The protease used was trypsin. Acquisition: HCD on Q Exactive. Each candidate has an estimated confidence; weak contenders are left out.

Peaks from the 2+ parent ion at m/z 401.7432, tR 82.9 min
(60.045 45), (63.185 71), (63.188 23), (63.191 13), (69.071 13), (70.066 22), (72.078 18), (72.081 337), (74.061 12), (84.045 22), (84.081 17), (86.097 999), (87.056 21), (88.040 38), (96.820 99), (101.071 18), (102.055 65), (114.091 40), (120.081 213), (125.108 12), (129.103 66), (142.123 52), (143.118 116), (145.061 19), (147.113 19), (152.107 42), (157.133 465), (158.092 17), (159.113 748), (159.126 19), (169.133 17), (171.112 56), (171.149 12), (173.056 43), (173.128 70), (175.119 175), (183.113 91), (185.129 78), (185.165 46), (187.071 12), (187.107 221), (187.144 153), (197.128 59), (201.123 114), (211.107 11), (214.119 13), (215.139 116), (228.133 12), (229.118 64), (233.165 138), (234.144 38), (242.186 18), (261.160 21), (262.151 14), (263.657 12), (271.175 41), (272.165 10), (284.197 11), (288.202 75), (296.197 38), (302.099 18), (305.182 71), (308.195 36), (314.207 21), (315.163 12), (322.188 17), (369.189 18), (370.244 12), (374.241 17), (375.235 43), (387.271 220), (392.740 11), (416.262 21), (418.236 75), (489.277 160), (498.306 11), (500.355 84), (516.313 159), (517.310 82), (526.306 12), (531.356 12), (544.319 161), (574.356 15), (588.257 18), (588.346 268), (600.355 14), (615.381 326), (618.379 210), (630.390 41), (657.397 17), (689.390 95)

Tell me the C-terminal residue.
The residue is arginine (R).

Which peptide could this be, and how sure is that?
- LTVNLSR (99%)

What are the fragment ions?
m/z 86.097: imm. L/I
m/z 72.081: imm. V
m/z 588.346: y5
m/z 175.119: y1
m/z 489.277: y4
m/z 187.144: a2
m/z 215.139: b2
m/z 689.390: y6
m/z 197.128: b2-18
m/z 60.045: imm. S
m/z 375.235: y3
m/z 296.197: b3-18
m/z 314.207: b3
m/z 87.056: imm. N
m/z 158.092: y1-17
m/z 262.151: y2
m/z 74.061: imm. T
m/z 315.163: int. TVN
m/z 392.740: parent-18^2+